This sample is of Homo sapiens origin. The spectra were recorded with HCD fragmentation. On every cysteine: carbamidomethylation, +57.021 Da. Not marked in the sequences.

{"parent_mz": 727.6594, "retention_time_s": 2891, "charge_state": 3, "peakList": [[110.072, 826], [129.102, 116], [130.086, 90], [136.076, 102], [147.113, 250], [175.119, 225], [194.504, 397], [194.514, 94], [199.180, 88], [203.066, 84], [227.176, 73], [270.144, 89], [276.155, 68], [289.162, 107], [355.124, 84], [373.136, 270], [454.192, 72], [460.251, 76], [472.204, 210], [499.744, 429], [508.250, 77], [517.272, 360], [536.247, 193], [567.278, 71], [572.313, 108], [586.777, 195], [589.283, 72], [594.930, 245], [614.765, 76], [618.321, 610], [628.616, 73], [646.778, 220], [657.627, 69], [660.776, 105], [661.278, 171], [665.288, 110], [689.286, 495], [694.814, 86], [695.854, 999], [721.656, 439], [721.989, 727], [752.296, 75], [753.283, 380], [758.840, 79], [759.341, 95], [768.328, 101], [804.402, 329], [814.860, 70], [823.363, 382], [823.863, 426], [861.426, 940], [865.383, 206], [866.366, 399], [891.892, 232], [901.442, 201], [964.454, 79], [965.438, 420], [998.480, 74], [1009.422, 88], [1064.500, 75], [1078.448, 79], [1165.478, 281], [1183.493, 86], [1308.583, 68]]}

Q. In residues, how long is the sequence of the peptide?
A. The peptide is 20 residues long.

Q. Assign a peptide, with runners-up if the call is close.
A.
1. (pyro)-QVSTHEQSESSHGWTGPSTR 0.99

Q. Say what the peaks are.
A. y8 (861.426); immonium H (110.072); precursor-17^3 (721.989); y6 (618.321); b13^2 (689.286); precursor-18^3 (721.656); y9^2 (499.744); y15^2 M+1 (823.863); y15^2 (823.363); y5 (517.272); y7 (804.402); b11-18 (1165.478); y16^2 (891.892); y1 (175.119); y11^2 (586.777); b5 (536.247); b6 (665.288); b12^2 (660.776); y14^2 M+1 (759.341); a3 (270.144); b9 (1009.422); b11 (1183.493); y13^2 (694.814); b10-18 (1078.448); y14^2 (758.840); a5 (508.250); y4 (460.251); y9 (998.480); y17^3 (628.616); y18^3 (657.627)